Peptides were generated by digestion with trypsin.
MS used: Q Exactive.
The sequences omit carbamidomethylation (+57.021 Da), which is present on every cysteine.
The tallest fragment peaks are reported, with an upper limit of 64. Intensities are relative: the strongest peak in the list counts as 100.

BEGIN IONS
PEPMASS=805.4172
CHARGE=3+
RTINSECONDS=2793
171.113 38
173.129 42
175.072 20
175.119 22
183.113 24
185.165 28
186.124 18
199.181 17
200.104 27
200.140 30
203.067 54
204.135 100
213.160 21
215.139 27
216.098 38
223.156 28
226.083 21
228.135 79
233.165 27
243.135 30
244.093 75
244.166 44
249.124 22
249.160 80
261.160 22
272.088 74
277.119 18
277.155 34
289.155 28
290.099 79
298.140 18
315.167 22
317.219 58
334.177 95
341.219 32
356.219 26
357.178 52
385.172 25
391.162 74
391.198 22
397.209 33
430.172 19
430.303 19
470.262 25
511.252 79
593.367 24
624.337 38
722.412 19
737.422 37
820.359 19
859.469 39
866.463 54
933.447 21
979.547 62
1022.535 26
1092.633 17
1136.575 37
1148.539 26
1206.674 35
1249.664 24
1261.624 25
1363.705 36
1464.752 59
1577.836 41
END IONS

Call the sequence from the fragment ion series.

The neutral mass calculated from the precursor m/z 805.4172 and charge 3+ is 2413.230 Da.

The y ladder begins at 19.018 (water plus a proton) and is read from the C-terminus:
y2 204.135: +185.117 = perhaps G + K (order unknown)
y3 317.219: +113.084 = L/I
y4 430.303: +113.084 = L/I
y5 593.367: +163.064 = Y
y6 722.412: +129.045 = E
y7 859.469: +137.057 = H
y8 1022.535: +163.066 = Y
y9 1136.575: +114.040 = N
y10 1249.664: +113.089 = L/I
y11 1363.705: +114.041 = N
y12 1464.752: +101.047 = T
y13 1577.836: +113.084 = L/I
The gap from the last y ion to the whole peptide (MH+) is 836.40, which corresponds to an unread stretch

We read the b series from the N-terminus, starting from a proton (1.007):
b2 171.113: +170.106 = perhaps A + V, or G + L/I (order unknown)
b3 334.177: +163.064 = Y

Across the two ladders, b 334.177 to the complement of y 1577.836: 503.23 = an unread stretch

Putting the steps together: [170.106]Y[503.23]LTNLNYHEYLL[185.117]. This is not a full sequence. Leu and Ile weigh the same, so both are written L.

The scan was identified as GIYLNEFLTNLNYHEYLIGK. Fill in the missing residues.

Gap 170.106 -> GI (170.106)
Gap 503.23 -> LNEF (503.238)
Gap 185.117 -> GK (185.116)
The peptide's calculated mass is 2413.232 Da.

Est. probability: 99%
Fragment ions:
171.113	b2
186.124	y2-H2O
204.135	y2
317.219	y3
334.177	b3
357.178	int(LNE)
391.162	int(NEF)
391.198	int(YLN)
430.172	int(YHE)
430.303	y4
593.367	y5
722.412	y6
859.469	y7
1022.535	y8
1136.575	y9
1249.664	y10
1363.705	y11
1464.752	y12
1577.836	y13
Likely co-fragmented peptide: SDSINLLELINYSK (2+, m/z 804.93): b2 203.067, b3 290.099, y3 397.209, y4 511.252, y5 624.337, y6 737.422, y7 866.463, y8 979.547, y9 1092.633, y10 1206.674